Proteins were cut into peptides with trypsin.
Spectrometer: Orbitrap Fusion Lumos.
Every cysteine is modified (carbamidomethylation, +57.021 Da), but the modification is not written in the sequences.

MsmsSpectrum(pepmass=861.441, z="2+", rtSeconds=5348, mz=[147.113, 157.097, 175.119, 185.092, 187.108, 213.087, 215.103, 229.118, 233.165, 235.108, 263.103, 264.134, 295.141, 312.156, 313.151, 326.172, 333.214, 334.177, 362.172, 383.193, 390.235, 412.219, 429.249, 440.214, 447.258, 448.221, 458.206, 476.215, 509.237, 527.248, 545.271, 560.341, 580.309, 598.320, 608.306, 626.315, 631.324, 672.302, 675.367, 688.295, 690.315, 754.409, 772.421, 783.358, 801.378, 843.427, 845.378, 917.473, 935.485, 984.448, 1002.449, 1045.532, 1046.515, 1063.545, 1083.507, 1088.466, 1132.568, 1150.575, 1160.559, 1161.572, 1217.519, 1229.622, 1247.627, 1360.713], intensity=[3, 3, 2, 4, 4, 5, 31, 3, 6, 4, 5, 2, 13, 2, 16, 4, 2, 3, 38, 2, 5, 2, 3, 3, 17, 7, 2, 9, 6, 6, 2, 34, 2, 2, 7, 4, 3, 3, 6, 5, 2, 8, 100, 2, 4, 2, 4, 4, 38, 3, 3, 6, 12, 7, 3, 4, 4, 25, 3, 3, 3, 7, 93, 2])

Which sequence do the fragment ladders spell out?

Since the precursor at m/z 861.441 has charge 2+, its neutral mass is 1720.867 Da.

y fragments, read from the C-terminus, starting with one water and one proton (19.018):
y1 147.113: +128.095 = K
y3 333.214: +186.101 = maybe S + V; order not shown
y4 390.235: +57.021 = G
y5 447.258: +57.023 = G
y6 560.341: +113.083 = L/I
y7 675.367: +115.026 = D
y8 772.421: +97.054 = P
y9 935.485: +163.064 = Y
y10 1063.545: +128.060 = Q
y11 1150.575: +87.030 = S
y12 1247.627: +97.052 = P
y13 1360.713: +113.086 = L/I
Whole peptide (MH+) minus the last y ion: 361.16 = residues not identified by this step

Starting from a proton (1.007), the b series reads from the N-terminus:
b2 215.103: +214.096 = maybe D + V; order not shown
b3 362.172: +147.069 = F

Combined: <gap 214.096>FLPSQYPDLGG<gap 186.101>K. These steps give only the mass of each gap. L stands for leucine or isoleucine, which have the same mass.

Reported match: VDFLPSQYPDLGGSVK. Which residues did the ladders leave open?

The gap of 214.096 is VD, calculated 214.095.
The gap of 186.101 is SV, calculated 186.100.
The peptide's calculated mass is 1720.867 Da.

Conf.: near certain
Matched peaks:
147.113 → y_1
157.097 → internal-PS-CO
185.092 → internal-PS
187.108 → a_2
213.087 → internal-PD
215.103 → b_2
229.118 → internal-DL
235.108 → internal-DF-CO
263.103 → internal-DF
295.141 → internal-PSQ-H2O
313.151 → internal-PSQ
326.172 → internal-PDL
333.214 → y_3
334.177 → a_3
362.172 → b_3
383.193 → internal-PDLG
390.235 → y_4
429.249 → y_5-H2O
440.214 → internal-PDLGG
447.258 → y_5
476.215 → internal-PSQY
527.248 → internal-PDLGGS
560.341 → y_6
675.367 → y_7
688.295 → internal-PSQYPD
754.409 → y_8-H2O
772.421 → y_8
917.473 → y_9-H2O
935.485 → y_9
1045.532 → y_10-H2O
1046.515 → y_10-NH3
1063.545 → y_10
1132.568 → y_11-H2O
1150.575 → y_11
1229.622 → y_12-H2O
1247.627 → y_12
1360.713 → y_13